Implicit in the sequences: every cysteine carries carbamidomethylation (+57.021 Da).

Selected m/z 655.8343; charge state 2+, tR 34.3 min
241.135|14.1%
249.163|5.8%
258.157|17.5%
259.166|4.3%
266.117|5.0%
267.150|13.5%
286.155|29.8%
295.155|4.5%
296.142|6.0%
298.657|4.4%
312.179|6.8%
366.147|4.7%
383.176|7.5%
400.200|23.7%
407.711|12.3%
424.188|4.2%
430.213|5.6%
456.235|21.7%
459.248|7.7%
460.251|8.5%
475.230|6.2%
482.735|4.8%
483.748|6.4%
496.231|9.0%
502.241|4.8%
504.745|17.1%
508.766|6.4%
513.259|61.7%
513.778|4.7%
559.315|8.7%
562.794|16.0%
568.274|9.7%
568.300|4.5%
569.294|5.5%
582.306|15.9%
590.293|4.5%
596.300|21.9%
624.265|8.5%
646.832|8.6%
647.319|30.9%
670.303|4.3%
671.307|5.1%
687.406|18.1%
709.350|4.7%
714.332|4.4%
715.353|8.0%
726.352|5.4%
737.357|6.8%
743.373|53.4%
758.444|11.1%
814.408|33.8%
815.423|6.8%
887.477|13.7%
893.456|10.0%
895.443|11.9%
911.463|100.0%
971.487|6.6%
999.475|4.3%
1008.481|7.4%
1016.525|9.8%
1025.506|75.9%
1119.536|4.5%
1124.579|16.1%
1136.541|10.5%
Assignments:
- a2, 258.157
- b2, 286.155
- y2-NH3, 295.155
- y2, 312.179
- b3-NH3, 383.176
- b3, 400.200
- y6²⁺, 407.711
- y7²⁺, 456.235
- y3, 459.248
- y8-NH3²⁺, 504.745
- y8²⁺, 513.259
- y9²⁺, 562.794
- y4, 596.300
- precursor-H2O²⁺, 646.832
- precursor-NH3²⁺, 647.319
- b6, 715.353
- y5-NH3, 726.352
- y5, 743.373
- y6, 814.408
- y7, 911.463
- a8, 971.487
- b8, 999.475
- y8-NH3, 1008.481
- y8, 1025.506
- b9-NH3, 1119.536
- y9, 1124.579
- b9, 1136.541
Peptide call: WVNPAFHFHR (prob. 99%)
Mods: none
Intensity explained: 68%

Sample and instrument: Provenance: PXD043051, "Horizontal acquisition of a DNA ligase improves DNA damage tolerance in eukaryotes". Material from Adineta vaga was analysed. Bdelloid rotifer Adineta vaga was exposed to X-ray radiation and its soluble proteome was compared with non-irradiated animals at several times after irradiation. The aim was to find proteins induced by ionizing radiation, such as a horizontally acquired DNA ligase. The peptides result from digestion with trypsin. Data acquired on timsTOF Pro.